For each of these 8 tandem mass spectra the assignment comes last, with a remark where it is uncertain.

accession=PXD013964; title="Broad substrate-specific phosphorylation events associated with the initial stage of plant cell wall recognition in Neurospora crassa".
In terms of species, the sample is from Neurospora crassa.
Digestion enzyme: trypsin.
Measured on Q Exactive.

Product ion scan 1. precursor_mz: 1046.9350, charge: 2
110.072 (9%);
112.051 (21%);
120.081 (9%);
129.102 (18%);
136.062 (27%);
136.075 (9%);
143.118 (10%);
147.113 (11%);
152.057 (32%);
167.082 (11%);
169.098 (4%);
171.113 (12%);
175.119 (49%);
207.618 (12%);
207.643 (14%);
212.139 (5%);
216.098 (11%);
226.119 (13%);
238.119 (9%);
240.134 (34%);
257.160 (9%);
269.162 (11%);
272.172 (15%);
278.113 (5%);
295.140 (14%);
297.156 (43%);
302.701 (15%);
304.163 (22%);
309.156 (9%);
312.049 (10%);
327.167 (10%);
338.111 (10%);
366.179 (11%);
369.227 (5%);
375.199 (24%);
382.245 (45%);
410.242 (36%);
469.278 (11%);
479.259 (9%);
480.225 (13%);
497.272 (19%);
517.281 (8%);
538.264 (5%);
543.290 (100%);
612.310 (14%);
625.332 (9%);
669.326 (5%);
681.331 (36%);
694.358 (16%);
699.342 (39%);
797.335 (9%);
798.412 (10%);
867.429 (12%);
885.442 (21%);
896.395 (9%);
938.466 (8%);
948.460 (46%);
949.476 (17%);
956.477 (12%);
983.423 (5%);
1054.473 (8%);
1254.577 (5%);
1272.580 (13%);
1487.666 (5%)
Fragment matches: 175.119 [y1] | 304.163 [y2] | 375.199 [y3] | 543.290 [y5] | 896.395 [y8] | 983.423 [y9] | 1054.473 [y10] | 171.113 [b2] | 338.111 [b3] | 612.310 [y6-H3PO4] | 699.342 [y7-H3PO4] | 798.412 [y8-H3PO4] | 885.442 [y9-H3PO4] | 956.477 [y10-H3PO4] | 1272.580 [y13-H3PO4] | 1487.666 [y15-H3PO4] | 240.134 [b3-H3PO4] | 297.156 [b4-H3PO4] | 410.242 [b5-H3PO4] | 497.272 [b6-H3PO4] | 625.332 [b7-H3PO4] | 143.118 [a2] | 169.098 [internal PA] | 216.098 [internal SQ]
Candidates, best first:
* GLS(ph)GLSQSNDASVSS(ph)PAAER: 90%
* GLSGLS(ph)QSNDASVSS(ph)PAAER: 5%
Localization is not certain.

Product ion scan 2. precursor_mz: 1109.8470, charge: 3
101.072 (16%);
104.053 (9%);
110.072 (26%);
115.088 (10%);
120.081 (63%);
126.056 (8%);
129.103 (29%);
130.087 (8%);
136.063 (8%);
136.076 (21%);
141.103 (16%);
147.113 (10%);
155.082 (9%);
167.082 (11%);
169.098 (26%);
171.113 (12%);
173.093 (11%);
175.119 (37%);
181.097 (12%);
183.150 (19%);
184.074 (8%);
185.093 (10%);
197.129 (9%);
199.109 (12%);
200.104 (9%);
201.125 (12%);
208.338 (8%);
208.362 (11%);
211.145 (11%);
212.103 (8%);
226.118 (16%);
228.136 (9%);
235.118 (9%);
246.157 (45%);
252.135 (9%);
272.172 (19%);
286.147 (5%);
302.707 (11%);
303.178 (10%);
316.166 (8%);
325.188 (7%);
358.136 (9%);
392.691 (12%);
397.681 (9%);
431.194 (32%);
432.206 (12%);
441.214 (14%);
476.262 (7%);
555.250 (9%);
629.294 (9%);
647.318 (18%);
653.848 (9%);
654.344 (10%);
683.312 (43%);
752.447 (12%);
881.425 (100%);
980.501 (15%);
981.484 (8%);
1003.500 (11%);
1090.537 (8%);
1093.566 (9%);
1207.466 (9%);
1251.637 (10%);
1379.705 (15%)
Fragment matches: 175.119 [y1] | 246.157 [y2] | 181.097 [y3^2] | 647.318 [y6] | 392.691 [y7^2] | 881.425 [y8] | 441.214 [y8^2] | 980.501 [y9] | 1093.566 [y10] | 1251.637 [y12] | 1379.705 [y14] | 1207.466 [b11] | 629.294 [y6-H2O] | 432.206 [y8-H2O^2] | 1003.500 [y20-H2O^2] | 683.312 [b7-H3PO4] | 555.250 [b11-H3PO4^2] | 141.103 [internal AP-CO] | 169.098 [internal AP] | 171.113 [internal IG] | 197.129 [internal VP] | 199.109 [internal PT] | 235.118 [internal PH] | 316.166 [internal PAF] | 431.194 [internal PAFD] | 101.072 [immonium Q] | 110.072 [immonium H] | 120.081 [immonium F]
Candidates, best first:
* DGDGRVT(ph)PEEAPTPAFDIGASALVPHGQTDAR: 90%

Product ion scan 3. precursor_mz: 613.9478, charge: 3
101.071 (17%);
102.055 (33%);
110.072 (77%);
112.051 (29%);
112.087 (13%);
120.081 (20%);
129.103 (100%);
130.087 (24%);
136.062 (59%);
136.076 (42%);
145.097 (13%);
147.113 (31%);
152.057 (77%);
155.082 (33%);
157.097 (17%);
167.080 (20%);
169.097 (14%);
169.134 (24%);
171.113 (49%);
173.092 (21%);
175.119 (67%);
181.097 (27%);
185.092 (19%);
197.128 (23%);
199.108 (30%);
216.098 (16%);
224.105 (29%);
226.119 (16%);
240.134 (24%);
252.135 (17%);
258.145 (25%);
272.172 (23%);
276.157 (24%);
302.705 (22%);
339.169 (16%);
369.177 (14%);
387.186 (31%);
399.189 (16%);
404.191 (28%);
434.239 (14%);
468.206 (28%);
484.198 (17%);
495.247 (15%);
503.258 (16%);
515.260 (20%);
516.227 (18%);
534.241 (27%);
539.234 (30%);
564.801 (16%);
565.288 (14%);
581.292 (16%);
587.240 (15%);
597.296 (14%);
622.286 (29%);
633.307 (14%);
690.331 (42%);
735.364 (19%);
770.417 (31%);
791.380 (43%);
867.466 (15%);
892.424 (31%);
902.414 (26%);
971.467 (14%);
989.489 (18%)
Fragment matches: 147.113 [y1] | 276.157 [y2] | 534.241 [y4] | 633.307 [y5] | 690.331 [y6] | 791.380 [y7] | 892.424 [y8] | 989.489 [y9] | 495.247 [y9^2] | 173.092 [b2] | 129.103 [y1-H2O] | 130.087 [y1-NH3] | 258.145 [y2-H2O] | 387.186 [y3-H2O] | 516.227 [y4-H2O] | 971.467 [y9-H2O] | 155.082 [b2-H2O] | 339.169 [b4-H3PO4] | 145.097 [a2] | 581.292 [parent-H3PO4^3] | 399.189 [internal PTAE] | 102.055 [immonium E]
Candidates, best first:
* ATS(ph)PTAELPTTGVEEEK: 80%
* ATSPT(ph)AELPTTGVEEEK: 15%
Localization is not certain.

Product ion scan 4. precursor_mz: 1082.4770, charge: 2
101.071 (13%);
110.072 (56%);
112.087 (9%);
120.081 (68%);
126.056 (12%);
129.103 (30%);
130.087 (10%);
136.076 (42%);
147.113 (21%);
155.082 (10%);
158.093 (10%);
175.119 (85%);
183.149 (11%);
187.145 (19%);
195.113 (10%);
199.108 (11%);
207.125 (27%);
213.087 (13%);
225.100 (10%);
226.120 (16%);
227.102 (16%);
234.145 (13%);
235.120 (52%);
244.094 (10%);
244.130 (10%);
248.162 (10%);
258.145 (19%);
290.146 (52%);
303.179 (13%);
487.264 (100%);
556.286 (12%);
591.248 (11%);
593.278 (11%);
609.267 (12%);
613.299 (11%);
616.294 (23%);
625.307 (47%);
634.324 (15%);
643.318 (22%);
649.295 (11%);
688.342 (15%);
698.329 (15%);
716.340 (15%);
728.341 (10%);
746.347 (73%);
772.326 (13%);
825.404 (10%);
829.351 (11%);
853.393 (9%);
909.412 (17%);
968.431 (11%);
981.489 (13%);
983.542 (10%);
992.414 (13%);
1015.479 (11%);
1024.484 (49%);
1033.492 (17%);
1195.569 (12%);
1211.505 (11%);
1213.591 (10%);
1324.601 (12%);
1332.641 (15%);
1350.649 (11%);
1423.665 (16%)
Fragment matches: 175.119 [y1] | 303.179 [y2] | 487.264 [y4] | 258.145 [b3] | 716.340 [b7] | 853.393 [b8] | 968.431 [b9] | 1211.505 [b11] | 1324.601 [b12] | 1423.665 [b13] | 158.093 [y1-NH3] | 556.286 [y5-H3PO4] | 643.318 [y6-H3PO4] | 983.542 [y9-H3PO4] | 1213.591 [y11-H3PO4] | 1350.649 [y12-H3PO4] | 698.329 [b7-H2O] | 688.342 [a7] | 825.404 [a8] | 1033.492 [parent-H3PO4^2] | 101.071 [immonium Q] | 110.072 [immonium H] | 112.087 [immonium R-NH3] | 120.081 [immonium F]
Candidates, best first:
* SGIFSSHHDDQLVSS(ph)PSQR: 95%

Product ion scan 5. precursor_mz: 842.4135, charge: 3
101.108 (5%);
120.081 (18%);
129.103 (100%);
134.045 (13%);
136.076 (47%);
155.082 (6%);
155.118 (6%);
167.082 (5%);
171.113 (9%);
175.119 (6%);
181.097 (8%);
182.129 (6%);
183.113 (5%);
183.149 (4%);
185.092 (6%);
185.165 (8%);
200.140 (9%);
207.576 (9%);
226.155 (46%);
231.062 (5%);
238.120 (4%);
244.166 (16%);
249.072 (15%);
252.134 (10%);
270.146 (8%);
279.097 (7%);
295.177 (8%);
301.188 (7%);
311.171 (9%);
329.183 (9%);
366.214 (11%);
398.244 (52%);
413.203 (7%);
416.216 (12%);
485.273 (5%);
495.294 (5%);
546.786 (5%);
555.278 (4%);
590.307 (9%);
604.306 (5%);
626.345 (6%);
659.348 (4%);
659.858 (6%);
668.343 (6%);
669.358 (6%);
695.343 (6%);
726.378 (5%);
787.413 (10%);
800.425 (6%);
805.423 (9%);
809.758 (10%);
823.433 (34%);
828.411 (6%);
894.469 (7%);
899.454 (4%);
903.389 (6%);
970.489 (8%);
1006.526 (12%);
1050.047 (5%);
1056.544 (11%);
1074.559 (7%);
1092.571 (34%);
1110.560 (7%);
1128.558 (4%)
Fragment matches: 244.166 [y2] | 301.188 [y3] | 398.244 [y4] | 485.273 [y5] | 669.358 [y7] | 726.378 [y8] | 823.433 [y9] | 894.469 [y10] | 1092.571 [y12] | 546.786 [y12^2] | 200.140 [b2] | 329.183 [b3] | 416.216 [b4] | 828.411 [b8] | 899.454 [b9] | 970.489 [b10] | 129.103 [y1-H2O] | 226.155 [y2-H2O] | 555.278 [y6-NH3] | 805.423 [y9-H2O] | 1074.559 [y12-H2O] | 800.425 [y18-H3PO4^2] | 1006.526 [y22-H3PO4^2] | 1050.047 [y23-H3PO4^2] | 182.129 [b2-H2O] | 183.113 [b2-NH3] | 311.171 [b3-H2O] | 604.306 [b13-H3PO4^2] | 101.108 [a1] | 809.758 [parent-H3PO4^3] | 155.082 [internal PG] | 167.082 [internal SP-H2O] | 185.092 [internal SP] | 252.134 [internal PGP] | 270.146 [internal PTA] | 413.203 [internal PLSD] | 495.294 [internal PKPTA]
Candidates, best first:
* KAESPLSDAAAS(ph)PKPTAPGPSSPGPK: 98%

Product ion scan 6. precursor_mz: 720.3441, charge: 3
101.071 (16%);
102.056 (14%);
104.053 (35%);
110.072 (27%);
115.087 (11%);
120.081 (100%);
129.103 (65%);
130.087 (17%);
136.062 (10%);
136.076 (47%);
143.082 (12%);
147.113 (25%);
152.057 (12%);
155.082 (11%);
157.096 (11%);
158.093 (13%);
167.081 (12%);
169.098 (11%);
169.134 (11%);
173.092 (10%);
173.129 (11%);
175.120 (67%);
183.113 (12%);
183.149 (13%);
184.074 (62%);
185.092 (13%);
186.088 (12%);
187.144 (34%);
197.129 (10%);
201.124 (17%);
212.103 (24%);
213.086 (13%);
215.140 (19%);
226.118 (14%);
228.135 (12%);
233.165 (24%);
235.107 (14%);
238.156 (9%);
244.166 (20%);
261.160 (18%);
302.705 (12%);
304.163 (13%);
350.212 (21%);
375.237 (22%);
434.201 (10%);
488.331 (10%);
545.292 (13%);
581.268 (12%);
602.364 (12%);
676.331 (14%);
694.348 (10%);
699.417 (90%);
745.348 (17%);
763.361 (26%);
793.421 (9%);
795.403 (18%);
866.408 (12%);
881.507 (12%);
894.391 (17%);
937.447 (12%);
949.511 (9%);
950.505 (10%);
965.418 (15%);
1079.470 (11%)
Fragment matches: 175.120 [y1] | 375.237 [y3] | 602.364 [y5] | 699.417 [y6] | 350.212 [y6^2] | 545.292 [b5] | 676.331 [b6] | 763.361 [b7] | 894.391 [b8] | 1079.470 [b10] | 158.093 [y1-NH3] | 881.507 [y8-H3PO4] | 745.348 [b7-H2O] | 866.408 [a8] | 104.053 [immonium M]
Candidates, best first:
* RSMLGMSMANTS(ph)LPNISLR: 60%
* RSMLGMSMANT(ph)SLPNISLR: 40%
Localization is not certain.

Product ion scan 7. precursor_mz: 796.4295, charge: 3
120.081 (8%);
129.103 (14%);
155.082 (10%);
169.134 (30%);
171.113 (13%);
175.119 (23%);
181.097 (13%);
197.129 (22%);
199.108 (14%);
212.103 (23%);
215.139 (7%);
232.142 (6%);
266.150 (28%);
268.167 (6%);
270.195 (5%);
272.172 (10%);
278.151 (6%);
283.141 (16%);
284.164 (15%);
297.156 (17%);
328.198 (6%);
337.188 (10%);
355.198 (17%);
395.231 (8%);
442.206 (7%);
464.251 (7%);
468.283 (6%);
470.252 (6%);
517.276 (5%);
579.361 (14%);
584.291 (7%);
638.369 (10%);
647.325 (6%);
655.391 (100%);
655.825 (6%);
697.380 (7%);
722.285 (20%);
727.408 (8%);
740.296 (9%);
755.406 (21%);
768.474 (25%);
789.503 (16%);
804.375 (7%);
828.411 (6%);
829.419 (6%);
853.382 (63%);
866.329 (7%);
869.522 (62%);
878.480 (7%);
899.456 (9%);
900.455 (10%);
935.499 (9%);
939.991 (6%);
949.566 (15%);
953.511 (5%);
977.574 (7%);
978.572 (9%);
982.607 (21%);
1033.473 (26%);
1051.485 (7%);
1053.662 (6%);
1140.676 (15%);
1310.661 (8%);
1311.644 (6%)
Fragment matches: 175.119 [y1] | 655.391 [y6] | 328.198 [y6^2] | 768.474 [y7] | 869.522 [y8] | 982.607 [y9] | 1140.676 [y11] | 740.296 [b6] | 853.382 [b7] | 1051.485 [b9] | 638.369 [y6-NH3] | 442.206 [b4-H3PO4] | 722.285 [b6-H2O] | 755.406 [b7-H3PO4] | 953.511 [b9-H3PO4] | 1033.473 [b9-H2O] | 169.134 [internal PV-CO] | 171.113 [internal PT-CO] | 181.097 [internal PT-H2O] | 197.129 [internal PV] | 199.108 [internal PT] | 215.139 [internal IT] | 297.156 [internal PAQ] | 355.198 [internal PVSA] | 395.231 [internal PTPV] | 468.283 [internal PVSAI]
Candidates, best first:
* RSS(ph)ESIIPTPVSAITIPAQIAR: 45%
* RS(ph)SESIIPTPVSAITIPAQIAR: 40%
* RSSES(ph)IIPTPVSAITIPAQIAR: 10%
Localization is not certain.

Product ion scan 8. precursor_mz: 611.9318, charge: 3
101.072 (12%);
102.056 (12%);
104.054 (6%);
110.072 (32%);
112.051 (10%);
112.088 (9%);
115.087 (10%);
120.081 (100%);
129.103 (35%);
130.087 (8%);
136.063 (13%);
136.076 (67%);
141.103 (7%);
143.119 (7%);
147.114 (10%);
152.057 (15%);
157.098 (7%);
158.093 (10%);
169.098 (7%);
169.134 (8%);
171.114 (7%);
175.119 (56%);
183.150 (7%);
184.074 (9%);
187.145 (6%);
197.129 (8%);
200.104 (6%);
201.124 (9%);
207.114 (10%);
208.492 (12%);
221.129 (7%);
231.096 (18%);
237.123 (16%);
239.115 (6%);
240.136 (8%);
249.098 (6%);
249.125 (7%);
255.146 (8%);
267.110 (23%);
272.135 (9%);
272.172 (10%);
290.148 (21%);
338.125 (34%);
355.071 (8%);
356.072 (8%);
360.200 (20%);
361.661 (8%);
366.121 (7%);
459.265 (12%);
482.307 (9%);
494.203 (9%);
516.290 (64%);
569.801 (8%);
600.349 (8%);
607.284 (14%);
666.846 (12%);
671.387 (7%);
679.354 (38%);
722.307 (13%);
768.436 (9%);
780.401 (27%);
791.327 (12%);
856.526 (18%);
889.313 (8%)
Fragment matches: 175.119 [y1] | 360.200 [y3] | 459.265 [y4] | 516.290 [y5] | 679.354 [y6] | 780.401 [y7] | 267.110 [b2] | 158.093 [y1-NH3] | 272.135 [y2-NH3] | 249.098 [b2-H2O] | 494.203 [b5-H3PO4] | 607.284 [b6-H3PO4] | 722.307 [b7-H3PO4] | 361.661 [b7-H3PO4^2] | 889.313 [b8-H2O] | 239.115 [a2] | 129.103 [internal GV-CO] | 143.119 [internal VA-CO] | 157.098 [internal GV] | 171.114 [internal VA] | 221.129 [internal FT-CO] | 231.096 [internal ET] | 249.125 [internal FT] | 102.056 [immonium E] | 110.072 [immonium H] | 112.088 [immonium R-NH3] | 120.081 [immonium F] | 136.076 [immonium Y]
Candidates, best first:
* HETGS(ph)IDSFTYGVANR: 65%
* HET(ph)GSIDSFTYGVANR: 30%
Localization is not certain.